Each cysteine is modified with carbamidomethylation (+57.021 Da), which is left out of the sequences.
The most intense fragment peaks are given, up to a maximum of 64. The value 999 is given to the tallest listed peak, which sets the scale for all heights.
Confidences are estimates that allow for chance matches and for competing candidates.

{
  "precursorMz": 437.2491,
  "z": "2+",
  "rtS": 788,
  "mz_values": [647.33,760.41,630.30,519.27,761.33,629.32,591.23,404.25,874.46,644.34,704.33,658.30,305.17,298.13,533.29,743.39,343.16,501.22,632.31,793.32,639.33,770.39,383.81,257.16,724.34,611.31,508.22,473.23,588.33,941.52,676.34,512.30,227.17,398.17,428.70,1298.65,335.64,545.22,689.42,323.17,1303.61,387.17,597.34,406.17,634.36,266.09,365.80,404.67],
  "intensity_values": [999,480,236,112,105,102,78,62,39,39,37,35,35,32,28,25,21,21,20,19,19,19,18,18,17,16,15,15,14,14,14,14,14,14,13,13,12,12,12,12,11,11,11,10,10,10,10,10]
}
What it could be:
#1 LLQDVASK (85%)
Formula: C38H68N10O13
Monoisotopic mass: 872.4967 Da
Error: -15.0 ppm
Backbone bonds with an ion: 4 of 7
Observed mass: 872.484 Da
Peak labels: y6+ = 647.33, y7+ = 760.41, y6-NH3+ = 630.30, y5+ = 519.27, y6-H2O+ = 629.32, y4+ = 404.25, y7-NH3+ = 743.39, QDV internal = 343.16, b2+ = 227.17

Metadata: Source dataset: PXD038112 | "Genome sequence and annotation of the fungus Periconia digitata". Sample: Periconia digitata. Enzyme: trypsin. Instrument used: timsTOF Pro.